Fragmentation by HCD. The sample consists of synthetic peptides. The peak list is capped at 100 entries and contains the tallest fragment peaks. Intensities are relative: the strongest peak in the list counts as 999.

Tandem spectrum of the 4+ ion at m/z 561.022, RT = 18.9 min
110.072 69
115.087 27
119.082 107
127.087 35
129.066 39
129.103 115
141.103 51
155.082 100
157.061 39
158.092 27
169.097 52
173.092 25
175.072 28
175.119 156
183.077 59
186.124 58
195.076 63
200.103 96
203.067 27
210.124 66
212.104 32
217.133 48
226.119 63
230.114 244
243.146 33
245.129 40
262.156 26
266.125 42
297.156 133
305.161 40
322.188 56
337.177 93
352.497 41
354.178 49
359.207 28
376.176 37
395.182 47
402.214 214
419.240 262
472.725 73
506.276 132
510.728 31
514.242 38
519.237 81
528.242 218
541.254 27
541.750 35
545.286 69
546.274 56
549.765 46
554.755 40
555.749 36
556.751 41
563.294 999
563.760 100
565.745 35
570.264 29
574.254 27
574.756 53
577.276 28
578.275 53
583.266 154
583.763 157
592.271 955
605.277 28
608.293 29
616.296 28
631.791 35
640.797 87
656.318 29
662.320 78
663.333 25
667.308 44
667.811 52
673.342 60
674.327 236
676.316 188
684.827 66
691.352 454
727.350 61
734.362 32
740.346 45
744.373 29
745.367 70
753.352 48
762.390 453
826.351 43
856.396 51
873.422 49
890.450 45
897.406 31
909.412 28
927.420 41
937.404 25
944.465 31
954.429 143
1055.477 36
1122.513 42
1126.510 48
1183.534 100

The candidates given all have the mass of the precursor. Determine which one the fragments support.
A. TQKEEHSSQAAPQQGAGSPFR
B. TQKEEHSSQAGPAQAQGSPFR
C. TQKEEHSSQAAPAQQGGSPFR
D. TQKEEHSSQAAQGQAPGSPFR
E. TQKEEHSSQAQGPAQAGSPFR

Candidate B, TQKEEHSSQAGPAQAQGSPFR.

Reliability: very strong
Explained peaks: 563.294 y5, 592.271 b11^2+, 691.352 y6, 762.390 y7, 419.240 y3, 230.114 b2, 674.327 y6-17, 528.242 b9^2+, 402.214 y3-17, 676.316 b13^2+, 583.763 b11-17^2+, 175.119 y1, 583.266 b11-18^2+, 297.156 internal PAQ, 506.276 y4, 155.082 internal GP, 563.760 b10^2+, 1183.534 b11, 200.103 internal QA, 337.177 y6-18^2+, 640.797 b12^2+, 519.237 b9-18^2+, 745.367 y7-17, 110.072 immonium H, 545.286 y5-18, 210.124 y3^2+, 226.119 internal AGP, 673.342 y6-18, 322.188 y2, 546.274 y5-17, 667.811 b13-18^2+ iso1, 169.097 internal PA, 141.103 internal PA-28, 354.178 internal QAGP, 873.422 y8-17, 1126.510 b10, 753.352 b6, 395.182 b11^3+, 890.450 y8, 740.346 b14^2+, 667.308 b13-18^2+, 352.497 b9^3+, 927.420 b8, 245.129 y4-17^2+, 305.161 y2-17, 554.755 b10-18^2+, 129.066 internal AG, 157.061 internal SS-18, 376.176 b10^3+, 1055.477 b9, 127.087 internal GP-28, 631.791 b12-18^2+, 212.104 b2-18, 944.465 y9-17, 744.373 y7-18, 909.412 b8-18, 616.296 b5, 175.072 internal SS, 158.092 y1-17